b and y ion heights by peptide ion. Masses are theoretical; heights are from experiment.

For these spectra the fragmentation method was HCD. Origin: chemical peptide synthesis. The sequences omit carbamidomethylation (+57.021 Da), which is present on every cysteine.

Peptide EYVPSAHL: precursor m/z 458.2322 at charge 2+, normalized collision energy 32
132.102: 11 = y(1); 262.645: 41 = y(5)^2; 269.161: 43 = y(2); 293.113: 31 = b(2); 312.179: 2 = y(6)^2;
340.198: 13 = y(3); 427.230: 18 = y(4); 524.283: 100 = y(5); 623.351: 14 = y(6)

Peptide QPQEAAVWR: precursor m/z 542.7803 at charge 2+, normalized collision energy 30
175.119: 34 = y(1); 226.119: 7 = b(2); 301.674: 1 = y(5)^2; 354.177: 1 = b(3); 361.198: 67 = y(2);
430.225: 5 = y(7)^2; 460.267: 56 = y(3); 478.751: 19 = y(8)^2; 531.304: 95 = y(4); 602.341: 100 = y(5);
724.362: 1 = b(7); 731.383: 65 = y(6); 859.442: 91 = y(7); 956.495: 5 = y(8)

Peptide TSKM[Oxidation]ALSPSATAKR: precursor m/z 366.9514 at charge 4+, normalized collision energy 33
175.119: 29 = y(1); 189.087: 4 = b(2); 232.612: 2 = b(4)^2; 238.153: 7 = y(4)^2; 244.145: 9 = y(7)^3;
268.131: 3 = b(5)^2; 273.672: 4 = y(5)^2; 303.214: 8 = y(2); 317.182: 20 = b(3); 365.714: 60 = y(7)^2;
368.189: 2 = b(7)^2; 374.251: 19 = y(3); 409.230: 18 = y(8)^2; 464.217: 4 = b(4); 475.299: 40 = y(4);
501.291: 1 = y(10)^2; 535.254: 14 = b(5); 546.336: 46 = y(5); 633.368: 100 = y(6); 648.339: 2 = b(6);
730.421: 15 = y(7); 817.453: 6 = y(8); 930.537: 1 = y(9)

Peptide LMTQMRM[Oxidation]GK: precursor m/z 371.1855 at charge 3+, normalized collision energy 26
147.113: 13 = y(1); 204.134: 4 = y(2); 245.132: 6 = b(2); 346.180: 1 = b(3); 351.170: 4 = y(3);
383.689: 11 = y(6)^2; 434.212: 100 = y(7)^2; 499.733: 85 = y(8)^2; 507.271: 7 = y(4); 638.311: 22 = y(5);
766.370: 14 = y(6); 867.418: 10 = y(7)